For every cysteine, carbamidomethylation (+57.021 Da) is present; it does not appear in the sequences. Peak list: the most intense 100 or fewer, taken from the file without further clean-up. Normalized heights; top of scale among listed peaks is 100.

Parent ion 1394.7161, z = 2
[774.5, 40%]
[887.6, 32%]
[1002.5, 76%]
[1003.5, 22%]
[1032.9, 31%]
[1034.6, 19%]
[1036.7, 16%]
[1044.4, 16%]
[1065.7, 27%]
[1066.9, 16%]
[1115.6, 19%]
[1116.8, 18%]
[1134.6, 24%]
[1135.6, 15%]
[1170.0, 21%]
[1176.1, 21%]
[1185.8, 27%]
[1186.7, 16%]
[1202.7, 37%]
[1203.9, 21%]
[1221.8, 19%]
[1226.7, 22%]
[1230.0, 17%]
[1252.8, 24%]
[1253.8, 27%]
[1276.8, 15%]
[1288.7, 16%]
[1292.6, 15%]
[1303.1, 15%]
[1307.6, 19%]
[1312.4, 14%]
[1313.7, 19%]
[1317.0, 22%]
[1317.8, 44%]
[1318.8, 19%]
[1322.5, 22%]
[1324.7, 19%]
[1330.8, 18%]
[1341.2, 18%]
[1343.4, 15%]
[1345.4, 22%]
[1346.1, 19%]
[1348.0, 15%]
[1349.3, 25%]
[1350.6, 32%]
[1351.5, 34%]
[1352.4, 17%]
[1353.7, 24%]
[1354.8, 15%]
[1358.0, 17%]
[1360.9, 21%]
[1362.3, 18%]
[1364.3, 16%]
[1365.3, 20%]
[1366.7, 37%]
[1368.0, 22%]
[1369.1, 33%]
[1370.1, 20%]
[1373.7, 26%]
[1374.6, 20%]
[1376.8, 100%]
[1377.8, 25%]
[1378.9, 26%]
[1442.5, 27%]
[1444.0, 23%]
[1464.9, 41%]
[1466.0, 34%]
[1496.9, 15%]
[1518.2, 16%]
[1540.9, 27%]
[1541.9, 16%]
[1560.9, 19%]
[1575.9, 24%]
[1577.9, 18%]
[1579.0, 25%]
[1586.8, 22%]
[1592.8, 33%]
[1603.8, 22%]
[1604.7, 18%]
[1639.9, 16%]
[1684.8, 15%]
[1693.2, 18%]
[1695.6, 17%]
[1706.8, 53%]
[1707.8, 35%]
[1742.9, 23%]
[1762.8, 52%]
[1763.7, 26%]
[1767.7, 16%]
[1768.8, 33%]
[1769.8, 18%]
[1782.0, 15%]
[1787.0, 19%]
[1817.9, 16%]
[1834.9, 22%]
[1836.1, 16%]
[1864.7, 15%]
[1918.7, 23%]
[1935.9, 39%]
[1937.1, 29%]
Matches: {"IAAIENLGATQNQFDSIDLSDNAIVR": "confident, 99%"}
Chemical formula: C119H194N34O43
Calculated monoisotopic mass: 2787.4039 Da
Explained intensity: 29%
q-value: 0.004
Source protein: U2A'/phosphoprotein 32 family A C-terminal domain-containing protein (CHLRE_16g679600v5, A0A2K3CV63)
Residues: 45-70
Measured neutral mass: 2787.418 Da
Order taken from the database: I1-L7, G8-A9, S20-R26
Assignments: 1002.5 y9, 1706.8 y15, 1317.8 y12, 1464.9 y13, 774.5 y7, 1935.9 y17, 1202.7 y11, 1707.8 y15 iso1, 1466.0 y13 iso1, 1592.8 y14, 887.6 y8, 1032.9 y19²⁺, 1937.1 y17 iso1, 1003.5 y9 iso1, 1586.8 b15, 1834.9 y16, 1787.0 b17, 1324.7 b13, 1115.6 y10, 1318.8 y12 iso1, 1817.9 y16-NH3, 1836.1 y16 iso1

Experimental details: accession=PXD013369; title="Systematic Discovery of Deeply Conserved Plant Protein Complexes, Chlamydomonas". The sample is from Chlamydomonas reinhardtii. The sample: run type: fraction series; material: whole cells; fraction: 50. Enzyme: trypsin. Which fragmentation method? CID. MS2 resolution: low (0.5 m/z tolerance).